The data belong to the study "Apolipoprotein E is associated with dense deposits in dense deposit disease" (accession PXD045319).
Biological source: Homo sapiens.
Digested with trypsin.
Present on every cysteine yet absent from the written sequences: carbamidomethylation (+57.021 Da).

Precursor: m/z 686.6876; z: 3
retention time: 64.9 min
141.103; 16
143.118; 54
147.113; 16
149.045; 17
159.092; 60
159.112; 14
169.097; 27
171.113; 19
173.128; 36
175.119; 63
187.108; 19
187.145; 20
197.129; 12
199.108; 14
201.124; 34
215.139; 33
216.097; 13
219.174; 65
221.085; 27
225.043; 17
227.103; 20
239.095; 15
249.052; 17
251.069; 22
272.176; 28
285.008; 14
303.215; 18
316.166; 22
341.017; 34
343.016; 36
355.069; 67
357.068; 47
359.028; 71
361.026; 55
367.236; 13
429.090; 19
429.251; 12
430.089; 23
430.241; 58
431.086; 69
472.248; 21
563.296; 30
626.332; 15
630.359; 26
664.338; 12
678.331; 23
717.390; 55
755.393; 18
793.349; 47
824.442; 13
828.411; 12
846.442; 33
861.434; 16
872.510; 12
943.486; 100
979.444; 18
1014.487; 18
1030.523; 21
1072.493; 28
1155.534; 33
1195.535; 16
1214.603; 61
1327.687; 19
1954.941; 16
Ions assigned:
175.119	y1 +R
430.241	y4 +PAS
630.359	y6 +SL
717.390	y7 +S
846.442	y8 +Q[+0.9840]
943.486	y9 +P
472.248	y9^2
1030.523	y10 +S
216.097	b3 +GGT
316.166	y3-NH3
563.296	y11-H2O^2
755.393	y15-H2O^2
626.332	b7-H2O
429.251	internal PAFL
Possible identities: {"GGTPAFLPSSLSPQ[+0.9840]SSLPASR": "highly likely"}
Molecular formula: C90H144N24O31; Theoretical neutral mass: 2057.0429 Da; Explained intensity: 26%; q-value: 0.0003; Taxon: Homo sapiens; Residues whose order the peaks leave open: G1-T3, P4-L11, S16-L17, P18-S20